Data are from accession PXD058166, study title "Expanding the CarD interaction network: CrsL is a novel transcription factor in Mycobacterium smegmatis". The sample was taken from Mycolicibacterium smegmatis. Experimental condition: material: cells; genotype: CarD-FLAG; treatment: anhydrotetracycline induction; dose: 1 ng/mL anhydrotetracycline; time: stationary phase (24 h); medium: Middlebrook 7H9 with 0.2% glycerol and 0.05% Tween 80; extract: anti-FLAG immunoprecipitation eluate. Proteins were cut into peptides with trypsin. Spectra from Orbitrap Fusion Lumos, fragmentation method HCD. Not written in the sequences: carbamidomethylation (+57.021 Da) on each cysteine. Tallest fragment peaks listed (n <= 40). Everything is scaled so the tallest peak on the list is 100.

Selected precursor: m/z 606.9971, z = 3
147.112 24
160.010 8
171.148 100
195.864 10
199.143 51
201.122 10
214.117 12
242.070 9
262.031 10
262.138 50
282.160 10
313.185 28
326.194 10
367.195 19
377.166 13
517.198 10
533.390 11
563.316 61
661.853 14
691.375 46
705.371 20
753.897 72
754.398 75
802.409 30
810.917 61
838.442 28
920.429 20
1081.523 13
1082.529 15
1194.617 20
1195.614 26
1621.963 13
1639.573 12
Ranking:
1) VVNPSKLNEFGAPVGYK (near certain, 99%)
Modifications: none | Molecular formula: C84H131N21O24 | Monoisotopic mass: 1817.9676 Da | Observed mass: 1817.969 Da | Order not fixed by the main ion series: N8-E9, G11-A12, P13-V14, G15-Y16
Identified fragments:
147.112 24 y1
160.010 8 n/a
171.148 100 a2
195.864 10 n/a
199.143 51 b2
201.122 10 n/a
214.117 12 VN internal
242.070 9 n/a
262.031 10 n/a
262.138 50 n/a
282.160 10 y5++
313.185 28 b3
326.194 10 n/a
367.195 19 y3
377.166 13 n/a
517.198 10 n/a
533.390 11 n/a
563.316 61 y5
661.853 14 y12++
691.375 46 y7
705.371 20 y13++
753.897 72 y14++
754.398 75 y14++ M+1
802.409 30 y15-NH3++
810.917 61 y15++
838.442 28 y8
920.429 20 n/a
1081.523 13 y10
1082.529 15 y10 M+1
1194.617 20 y11
1195.614 26 y11 M+1
1621.963 13 n/a
1639.573 12 n/a